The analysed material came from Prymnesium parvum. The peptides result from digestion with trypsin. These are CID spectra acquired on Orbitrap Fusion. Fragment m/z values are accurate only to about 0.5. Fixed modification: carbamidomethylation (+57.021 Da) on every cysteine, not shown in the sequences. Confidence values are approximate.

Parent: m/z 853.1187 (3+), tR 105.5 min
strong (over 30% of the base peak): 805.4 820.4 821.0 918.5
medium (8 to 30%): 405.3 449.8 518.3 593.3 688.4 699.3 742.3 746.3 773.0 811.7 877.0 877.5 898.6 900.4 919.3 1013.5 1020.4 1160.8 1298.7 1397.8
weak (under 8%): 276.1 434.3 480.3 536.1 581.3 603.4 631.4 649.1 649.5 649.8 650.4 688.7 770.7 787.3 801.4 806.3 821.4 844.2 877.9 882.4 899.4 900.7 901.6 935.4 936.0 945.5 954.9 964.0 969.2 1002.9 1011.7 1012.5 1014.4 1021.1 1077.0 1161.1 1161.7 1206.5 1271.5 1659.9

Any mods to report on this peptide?
Nope.

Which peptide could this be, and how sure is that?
{"FSEGDIGVLPPLGVYDPLGLIETR": "99%"}

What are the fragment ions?
918.5 -> b9; 820.4 -> y15 2+; 805.4 -> b8; 877.0 -> y16 2+; 518.3 -> y4; 898.6 -> y8; 900.4 -> b9-H2O; 1013.5 -> y9; 449.8 -> y8 2+; 919.3 -> b9 13C; 405.3 -> y3; 1020.4 -> b20 2+; 773.0 -> b15 2+; 688.4 -> y6; 811.7 -> y15-H2O 2+; 631.4 -> y5; 1659.9 -> b16; 787.3 -> b8-H2O; 806.3 -> b8 13C; 801.4 -> y7; 935.4 -> b18 2+; 899.4 -> y8 13C; 964.0 -> b19 2+; 1014.4 -> y9 13C; 536.1 -> b5; 1077.0 -> b21 2+; 276.1 -> y2